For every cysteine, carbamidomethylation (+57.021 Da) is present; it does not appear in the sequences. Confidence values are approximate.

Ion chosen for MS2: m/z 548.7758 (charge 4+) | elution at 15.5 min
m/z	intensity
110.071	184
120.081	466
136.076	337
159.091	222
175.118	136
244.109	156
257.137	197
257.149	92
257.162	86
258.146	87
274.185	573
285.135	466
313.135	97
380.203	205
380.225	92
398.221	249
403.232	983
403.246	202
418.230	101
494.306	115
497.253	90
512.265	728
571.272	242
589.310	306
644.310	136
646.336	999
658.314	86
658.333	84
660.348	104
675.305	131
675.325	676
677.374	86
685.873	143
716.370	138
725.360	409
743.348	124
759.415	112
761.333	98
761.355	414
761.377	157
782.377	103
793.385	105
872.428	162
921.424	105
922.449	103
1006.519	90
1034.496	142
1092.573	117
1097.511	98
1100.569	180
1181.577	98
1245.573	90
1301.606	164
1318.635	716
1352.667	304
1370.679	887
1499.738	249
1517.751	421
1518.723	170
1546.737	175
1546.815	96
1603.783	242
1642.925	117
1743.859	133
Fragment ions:
110.071: imm(H)
120.081: imm(F)
136.076: imm(Y)
159.091: imm(W)
175.118: y1
244.109: internal GW
257.137: a2
257.162: y2-NH3
274.185: y2
285.135: b2
380.203: b3-H2O
398.221: b3
403.232: y3
512.265: b4
589.310: y4
646.336: y5
675.325: b5
716.370: b11(2+)
743.348: y6-H2O
761.355: y6
793.385: b13-H2O(2+)
1301.606: b10-NH3
1318.635: b10
1352.667: y11-H2O
1370.679: y11
1499.738: y12-H2O
1517.751: y12
1546.737: b12
1603.783: b13
Candidates, best first:
1) HFINYFNRPEIDGWEVR | confident, 99%
Calculated monoisotopic mass: 2191.0599 Da | Error: +6.5 ppm | Intensity explained: 71% | Bonds covered: 12 of 16 | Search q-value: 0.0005

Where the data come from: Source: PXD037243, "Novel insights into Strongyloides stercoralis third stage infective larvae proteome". The sample originates from Strongyloides stercoralis. Conditions of this sample: material: infective third-stage larvae (iL3); time: 3 days agar plate culture; extract: RapiGest SF in TEAB lysate, tryptic digest. Digestion was done with trypsin. Mass spectrometer used: TripleTOF 5600.